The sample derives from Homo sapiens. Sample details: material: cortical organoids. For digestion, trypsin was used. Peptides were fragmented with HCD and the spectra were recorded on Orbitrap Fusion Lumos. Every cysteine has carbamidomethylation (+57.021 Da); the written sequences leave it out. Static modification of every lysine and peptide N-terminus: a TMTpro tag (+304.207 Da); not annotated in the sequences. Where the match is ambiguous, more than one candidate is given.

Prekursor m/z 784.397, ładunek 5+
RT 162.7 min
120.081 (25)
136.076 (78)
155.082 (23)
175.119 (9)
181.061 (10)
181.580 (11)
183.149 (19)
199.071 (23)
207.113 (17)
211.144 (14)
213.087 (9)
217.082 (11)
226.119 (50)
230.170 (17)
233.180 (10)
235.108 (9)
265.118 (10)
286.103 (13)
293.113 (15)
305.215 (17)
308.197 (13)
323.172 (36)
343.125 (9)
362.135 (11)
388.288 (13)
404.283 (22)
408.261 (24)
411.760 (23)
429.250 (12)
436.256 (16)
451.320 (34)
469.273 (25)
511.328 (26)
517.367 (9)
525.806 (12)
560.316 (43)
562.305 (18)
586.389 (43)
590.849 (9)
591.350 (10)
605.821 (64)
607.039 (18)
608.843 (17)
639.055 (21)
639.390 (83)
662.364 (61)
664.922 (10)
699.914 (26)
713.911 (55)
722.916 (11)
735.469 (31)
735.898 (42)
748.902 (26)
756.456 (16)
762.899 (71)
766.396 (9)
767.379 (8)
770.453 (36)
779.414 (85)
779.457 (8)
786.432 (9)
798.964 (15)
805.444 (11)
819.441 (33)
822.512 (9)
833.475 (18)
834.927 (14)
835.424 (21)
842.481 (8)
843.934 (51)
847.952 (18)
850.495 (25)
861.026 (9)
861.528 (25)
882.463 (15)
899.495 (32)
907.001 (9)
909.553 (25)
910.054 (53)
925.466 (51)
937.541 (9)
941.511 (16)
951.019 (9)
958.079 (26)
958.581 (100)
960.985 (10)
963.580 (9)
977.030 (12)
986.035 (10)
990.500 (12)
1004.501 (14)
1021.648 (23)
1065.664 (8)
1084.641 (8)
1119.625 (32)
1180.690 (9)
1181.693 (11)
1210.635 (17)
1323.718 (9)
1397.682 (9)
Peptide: VLS(ph)PLRS(ph)PPLIGSESAYESFLSADDKASGR - very high
Mods: phosphorylation on S3 and phosphorylation on S7
Calculated mass: 3916.9510 Da
Intensity explained: 54%
Bond coverage: 18 of 29
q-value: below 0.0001
Stretches of unproven order: S3-R6, S7-L10, S13-E14, A23-D24, K26-G29
Fragment annotation: 779.414 (y12(2+)); 136.076 (imm. Y); 762.899 (b10(2+)); 605.821 (y9(2+)); 662.364 (y10(2+)); 713.911 (b10-H3PO4(2+)); 843.934 (y13(2+)); 925.466 (y14(2+)); 586.389 (b3-H3PO4); 560.316 (b7-H3PO4(2+)); 735.898 (y11(2+)); 770.453 (b11-H3PO4(2+)); 819.441 (b11(2+)); 1119.625 (b7-H3PO4); 120.081 (imm. F); 469.273 (y6(2+)); 199.071 (int. SE-H2O); 411.760 (y5(2+)); 404.283 (b1); 835.424 (y13-NH3(2+)); 183.149 (int. PL-CO); 847.952 (b12(2+)); 562.305 (y8(2+)); 1210.635 (y9); 207.113 (int. AY-CO); 305.215 (whole tag); 608.843 (b8-H3PO4(2+)); 798.964 (b12-H3PO4(2+)); 293.113 (int. YE); 882.463 (b13-H2O(2+)); 834.927 (y13-H2O(2+)); 1004.501 (y16(2+)); 211.144 (int. PL); 308.197 (int. PPL); 990.500 (b15-H2O(2+)); 525.806 (b6(2+)); 217.082 (int. SE); 986.035 (b16-H3PO4(2+)); 265.118 (int. YE-CO); 960.985 (y15(2+)); 937.541 (y6); 235.108 (int. AY); 1323.718 (y10); 907.001 (b14-H3PO4(2+)); 175.119 (y1); 822.512 (y5); 517.367 (b2); 842.481 (b13-H3PO4(2+))